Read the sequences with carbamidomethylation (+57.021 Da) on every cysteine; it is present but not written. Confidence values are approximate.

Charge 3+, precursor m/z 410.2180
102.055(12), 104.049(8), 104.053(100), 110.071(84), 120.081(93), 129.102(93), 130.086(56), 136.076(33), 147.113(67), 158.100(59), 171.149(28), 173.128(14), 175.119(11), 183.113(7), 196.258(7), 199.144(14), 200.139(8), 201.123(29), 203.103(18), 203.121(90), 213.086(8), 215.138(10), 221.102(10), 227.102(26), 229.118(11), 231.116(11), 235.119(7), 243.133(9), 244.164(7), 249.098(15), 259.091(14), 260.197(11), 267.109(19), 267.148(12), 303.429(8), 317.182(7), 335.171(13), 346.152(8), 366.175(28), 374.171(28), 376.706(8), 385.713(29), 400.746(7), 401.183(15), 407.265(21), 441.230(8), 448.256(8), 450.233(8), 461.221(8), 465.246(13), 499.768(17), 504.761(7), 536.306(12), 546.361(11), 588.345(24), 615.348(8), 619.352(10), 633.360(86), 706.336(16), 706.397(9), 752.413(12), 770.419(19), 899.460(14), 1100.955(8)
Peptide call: MVVEHPEFLK (confident)
Chemical formula: C57H89N13O15S | Explained intensity: 74% | Bond coverage: 8 of 9 | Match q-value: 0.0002 | Neutral mass: 1227.632 Da | Order taken from the database: M1-V2
Annotated peaks:
102.055(12) = immonium E, 104.049(8) = ?, 104.053(100) = immonium M, 110.071(84) = immonium H, 120.081(93) = immonium F, 129.102(93) = y1-H2O, 130.086(56) = y1-NH3, 136.076(33) = ?, 147.113(67) = y1, 158.100(59) = ?, 171.149(28) = int VV-CO, 173.128(14) = ?, 175.119(11) = ?, 183.113(7) = ?, 196.258(7) = ?, 199.144(14) = int VV, 200.139(8) = ?, 201.123(29) = int VE-CO, 203.103(18) = ?, 203.121(90) = a2, 213.086(8) = ?, 215.138(10) = ?, 221.102(10) = ?, 227.102(26) = int PE, 229.118(11) = int VE, 231.116(11) = b2, 235.119(7) = int HP, 243.133(9) = ?, 244.164(7) = ?, 249.098(15) = int EH-H2O, 259.091(14) = ?, 260.197(11) = y2, 267.109(19) = int EH, 267.148(12) = ?, 303.429(8) = ?, 317.182(7) = y5++, 335.171(13) = ?, 346.152(8) = ?, 366.175(28) = int VEH, 374.171(28) = int PEF, 376.706(8) = y6-H2O++, 385.713(29) = y6++, 400.746(7) = ?, 401.183(15) = ?, 407.265(21) = y3, 441.230(8) = y7-H2O++, 448.256(8) = ?, 450.233(8) = y7++, 461.221(8) = ?, 465.246(13) = int VVEH, 499.768(17) = y8++, 504.761(7) = ?, 536.306(12) = y4, 546.361(11) = ?, 588.345(24) = ?, 615.348(8) = y5-H2O, 619.352(10) = ?, 633.360(86) = y5, 706.336(16) = ?, 706.397(9) = ?, 752.413(12) = y6-H2O, 770.419(19) = y6, 899.460(14) = y7, 1100.955(8) = ?

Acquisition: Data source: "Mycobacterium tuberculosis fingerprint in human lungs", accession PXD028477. Organisms in this study: Homo sapiens and Mycobacterium tuberculosis H37Rv. Enzyme used for proteolysis: trypsin. The peptides were measured on Q Exactive HF-X.